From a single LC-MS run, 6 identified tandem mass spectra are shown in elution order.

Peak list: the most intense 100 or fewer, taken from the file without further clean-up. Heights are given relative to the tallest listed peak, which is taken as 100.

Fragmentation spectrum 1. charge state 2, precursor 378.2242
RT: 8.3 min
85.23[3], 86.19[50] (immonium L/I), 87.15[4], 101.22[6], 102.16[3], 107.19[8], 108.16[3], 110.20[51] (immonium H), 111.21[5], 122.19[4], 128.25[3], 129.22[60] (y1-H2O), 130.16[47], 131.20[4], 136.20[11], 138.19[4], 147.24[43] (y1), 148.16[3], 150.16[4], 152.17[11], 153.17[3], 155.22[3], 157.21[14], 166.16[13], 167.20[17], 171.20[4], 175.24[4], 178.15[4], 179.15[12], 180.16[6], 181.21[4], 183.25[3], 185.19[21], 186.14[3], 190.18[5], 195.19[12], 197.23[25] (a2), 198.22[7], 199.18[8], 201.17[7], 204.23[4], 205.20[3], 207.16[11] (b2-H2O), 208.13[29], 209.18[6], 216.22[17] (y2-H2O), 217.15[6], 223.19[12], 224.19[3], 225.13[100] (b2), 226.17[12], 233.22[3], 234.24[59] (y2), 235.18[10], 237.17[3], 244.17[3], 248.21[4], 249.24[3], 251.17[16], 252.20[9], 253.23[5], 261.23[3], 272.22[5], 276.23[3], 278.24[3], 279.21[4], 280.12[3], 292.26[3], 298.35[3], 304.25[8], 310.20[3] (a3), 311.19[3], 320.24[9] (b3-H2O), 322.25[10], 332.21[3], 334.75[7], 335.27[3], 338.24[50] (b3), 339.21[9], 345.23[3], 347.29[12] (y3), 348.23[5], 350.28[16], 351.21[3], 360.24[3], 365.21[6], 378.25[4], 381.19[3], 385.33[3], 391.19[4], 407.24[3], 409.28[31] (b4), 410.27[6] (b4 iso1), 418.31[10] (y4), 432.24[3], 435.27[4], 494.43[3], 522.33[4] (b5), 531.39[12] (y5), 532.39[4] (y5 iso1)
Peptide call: SHLAISK, probability 99%

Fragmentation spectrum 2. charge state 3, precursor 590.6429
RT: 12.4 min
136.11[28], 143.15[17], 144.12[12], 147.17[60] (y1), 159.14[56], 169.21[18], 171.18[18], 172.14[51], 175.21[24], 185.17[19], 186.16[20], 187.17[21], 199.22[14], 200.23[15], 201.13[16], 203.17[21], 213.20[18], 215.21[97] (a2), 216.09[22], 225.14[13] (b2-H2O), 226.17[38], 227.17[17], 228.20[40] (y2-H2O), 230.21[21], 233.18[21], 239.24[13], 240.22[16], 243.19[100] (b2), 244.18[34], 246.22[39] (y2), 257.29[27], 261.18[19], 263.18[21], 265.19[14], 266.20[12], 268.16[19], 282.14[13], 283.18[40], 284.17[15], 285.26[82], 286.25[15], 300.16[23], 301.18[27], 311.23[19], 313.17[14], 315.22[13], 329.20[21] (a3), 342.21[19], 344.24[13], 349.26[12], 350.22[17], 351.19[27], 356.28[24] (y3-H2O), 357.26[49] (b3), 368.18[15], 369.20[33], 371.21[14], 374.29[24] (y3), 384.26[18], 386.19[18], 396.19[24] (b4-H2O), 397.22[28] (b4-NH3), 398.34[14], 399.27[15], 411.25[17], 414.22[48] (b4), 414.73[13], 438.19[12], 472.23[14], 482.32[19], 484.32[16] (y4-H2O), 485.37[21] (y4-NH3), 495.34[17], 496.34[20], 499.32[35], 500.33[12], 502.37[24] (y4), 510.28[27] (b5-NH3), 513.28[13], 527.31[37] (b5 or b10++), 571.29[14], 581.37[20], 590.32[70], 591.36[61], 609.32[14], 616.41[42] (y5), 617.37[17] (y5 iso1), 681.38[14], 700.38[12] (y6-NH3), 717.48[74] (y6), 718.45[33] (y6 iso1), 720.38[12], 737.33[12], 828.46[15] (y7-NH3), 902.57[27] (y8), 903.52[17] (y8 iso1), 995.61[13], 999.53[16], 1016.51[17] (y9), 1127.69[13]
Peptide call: LENGIVQNGQTNQQVK, probability 99%

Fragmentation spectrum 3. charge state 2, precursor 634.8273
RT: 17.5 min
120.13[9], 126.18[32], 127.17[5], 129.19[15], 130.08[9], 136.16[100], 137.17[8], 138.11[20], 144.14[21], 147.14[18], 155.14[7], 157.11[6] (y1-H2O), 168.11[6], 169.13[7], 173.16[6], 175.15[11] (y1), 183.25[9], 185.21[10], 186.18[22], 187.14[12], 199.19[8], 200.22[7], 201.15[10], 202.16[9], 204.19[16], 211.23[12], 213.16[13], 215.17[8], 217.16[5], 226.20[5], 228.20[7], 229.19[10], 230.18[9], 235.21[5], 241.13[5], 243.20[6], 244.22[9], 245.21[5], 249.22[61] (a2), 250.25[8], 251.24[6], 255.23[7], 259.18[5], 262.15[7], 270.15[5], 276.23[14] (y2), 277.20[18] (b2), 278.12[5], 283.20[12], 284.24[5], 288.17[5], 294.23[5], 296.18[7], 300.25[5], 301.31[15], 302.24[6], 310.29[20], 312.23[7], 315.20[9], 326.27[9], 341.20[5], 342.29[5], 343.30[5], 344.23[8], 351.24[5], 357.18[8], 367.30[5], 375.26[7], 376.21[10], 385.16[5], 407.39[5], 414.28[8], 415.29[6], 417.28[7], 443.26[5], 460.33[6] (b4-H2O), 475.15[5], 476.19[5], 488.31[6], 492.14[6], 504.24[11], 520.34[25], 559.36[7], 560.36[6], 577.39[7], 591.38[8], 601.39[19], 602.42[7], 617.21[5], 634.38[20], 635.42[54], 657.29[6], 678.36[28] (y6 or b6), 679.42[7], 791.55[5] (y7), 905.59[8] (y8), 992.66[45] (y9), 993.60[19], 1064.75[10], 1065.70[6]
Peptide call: YISNISVSETR, probability 99%

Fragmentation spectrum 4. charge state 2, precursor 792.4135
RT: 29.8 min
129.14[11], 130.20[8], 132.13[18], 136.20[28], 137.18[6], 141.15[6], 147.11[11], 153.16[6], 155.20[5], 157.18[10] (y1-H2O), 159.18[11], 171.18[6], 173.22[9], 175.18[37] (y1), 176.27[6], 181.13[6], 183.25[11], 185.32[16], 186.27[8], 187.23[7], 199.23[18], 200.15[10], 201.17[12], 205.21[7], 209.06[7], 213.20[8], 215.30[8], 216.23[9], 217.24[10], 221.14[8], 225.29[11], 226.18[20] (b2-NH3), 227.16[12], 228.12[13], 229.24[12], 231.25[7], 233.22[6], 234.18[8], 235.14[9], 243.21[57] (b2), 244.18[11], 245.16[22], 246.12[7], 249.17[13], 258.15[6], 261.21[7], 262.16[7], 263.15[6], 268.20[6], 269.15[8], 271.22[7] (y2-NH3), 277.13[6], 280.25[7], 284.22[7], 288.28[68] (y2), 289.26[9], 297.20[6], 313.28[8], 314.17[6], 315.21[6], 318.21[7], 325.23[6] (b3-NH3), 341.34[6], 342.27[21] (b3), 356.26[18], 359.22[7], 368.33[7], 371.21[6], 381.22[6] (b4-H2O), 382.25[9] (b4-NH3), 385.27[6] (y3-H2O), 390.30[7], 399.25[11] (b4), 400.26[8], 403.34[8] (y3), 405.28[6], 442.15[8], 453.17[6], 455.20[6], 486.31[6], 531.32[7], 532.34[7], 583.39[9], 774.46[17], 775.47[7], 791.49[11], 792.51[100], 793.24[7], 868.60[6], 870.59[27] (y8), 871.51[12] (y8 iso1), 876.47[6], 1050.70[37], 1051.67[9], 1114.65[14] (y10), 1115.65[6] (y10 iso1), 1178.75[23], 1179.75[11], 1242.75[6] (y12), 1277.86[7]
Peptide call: NQVGAPM(+15.99)PGTVIDIR, probability 99%

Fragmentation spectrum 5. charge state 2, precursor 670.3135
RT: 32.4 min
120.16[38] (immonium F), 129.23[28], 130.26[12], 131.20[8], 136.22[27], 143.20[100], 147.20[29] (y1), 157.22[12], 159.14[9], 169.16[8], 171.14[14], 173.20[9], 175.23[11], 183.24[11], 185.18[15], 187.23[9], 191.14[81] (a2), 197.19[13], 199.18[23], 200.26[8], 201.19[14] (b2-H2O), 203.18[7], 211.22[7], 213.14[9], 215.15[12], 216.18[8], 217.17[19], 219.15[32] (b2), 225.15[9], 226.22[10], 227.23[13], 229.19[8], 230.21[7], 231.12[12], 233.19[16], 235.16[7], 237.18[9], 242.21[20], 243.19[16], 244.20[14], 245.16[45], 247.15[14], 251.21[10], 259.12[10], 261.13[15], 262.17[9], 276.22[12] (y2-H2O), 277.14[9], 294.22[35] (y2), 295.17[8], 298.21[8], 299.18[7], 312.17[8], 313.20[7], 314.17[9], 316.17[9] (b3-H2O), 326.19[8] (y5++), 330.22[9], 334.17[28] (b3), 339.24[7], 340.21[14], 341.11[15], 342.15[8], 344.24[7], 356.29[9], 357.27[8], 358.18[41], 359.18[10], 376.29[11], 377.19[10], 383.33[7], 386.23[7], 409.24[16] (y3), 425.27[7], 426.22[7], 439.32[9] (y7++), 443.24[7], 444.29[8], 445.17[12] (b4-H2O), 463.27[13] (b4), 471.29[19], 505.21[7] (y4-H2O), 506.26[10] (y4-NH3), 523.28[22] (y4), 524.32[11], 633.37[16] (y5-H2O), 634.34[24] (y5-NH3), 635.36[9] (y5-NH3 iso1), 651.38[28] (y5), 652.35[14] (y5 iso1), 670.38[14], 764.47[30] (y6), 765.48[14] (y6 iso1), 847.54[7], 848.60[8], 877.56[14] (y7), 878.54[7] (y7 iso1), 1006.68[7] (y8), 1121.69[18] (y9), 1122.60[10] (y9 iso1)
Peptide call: SMDELIQNDFK, probability 99%

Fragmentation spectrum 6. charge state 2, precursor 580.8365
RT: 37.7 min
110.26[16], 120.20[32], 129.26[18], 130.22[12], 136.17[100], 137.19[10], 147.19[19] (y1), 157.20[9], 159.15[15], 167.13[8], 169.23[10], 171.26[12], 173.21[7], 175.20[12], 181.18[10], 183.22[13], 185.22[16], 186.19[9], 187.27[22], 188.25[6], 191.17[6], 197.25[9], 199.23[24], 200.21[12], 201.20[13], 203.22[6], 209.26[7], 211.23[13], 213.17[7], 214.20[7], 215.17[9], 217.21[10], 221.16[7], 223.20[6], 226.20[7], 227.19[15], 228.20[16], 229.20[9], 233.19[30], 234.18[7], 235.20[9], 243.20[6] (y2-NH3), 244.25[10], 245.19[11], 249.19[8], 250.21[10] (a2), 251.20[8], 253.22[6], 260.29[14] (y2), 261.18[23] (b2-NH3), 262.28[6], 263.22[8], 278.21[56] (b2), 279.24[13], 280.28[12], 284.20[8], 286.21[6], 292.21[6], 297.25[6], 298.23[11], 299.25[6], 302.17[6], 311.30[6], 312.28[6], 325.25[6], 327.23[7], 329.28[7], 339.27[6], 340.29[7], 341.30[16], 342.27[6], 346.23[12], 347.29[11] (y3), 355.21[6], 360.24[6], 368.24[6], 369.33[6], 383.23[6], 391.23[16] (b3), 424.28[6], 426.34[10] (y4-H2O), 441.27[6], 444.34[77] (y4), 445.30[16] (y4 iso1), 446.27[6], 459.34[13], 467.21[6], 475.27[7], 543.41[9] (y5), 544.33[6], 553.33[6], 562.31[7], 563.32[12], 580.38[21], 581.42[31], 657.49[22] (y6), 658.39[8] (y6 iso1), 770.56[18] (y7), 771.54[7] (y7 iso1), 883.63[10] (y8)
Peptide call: YNLINVPSLK, probability 99%

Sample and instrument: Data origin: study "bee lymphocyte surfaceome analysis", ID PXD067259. The biological material was derived from Apis mellifera. Proteins were digested with trypsin. Fragmentation by HCD; spectra measured on Orbitrap Exploris 240. Fragment masses are of low resolution, good to about 0.5 m/z.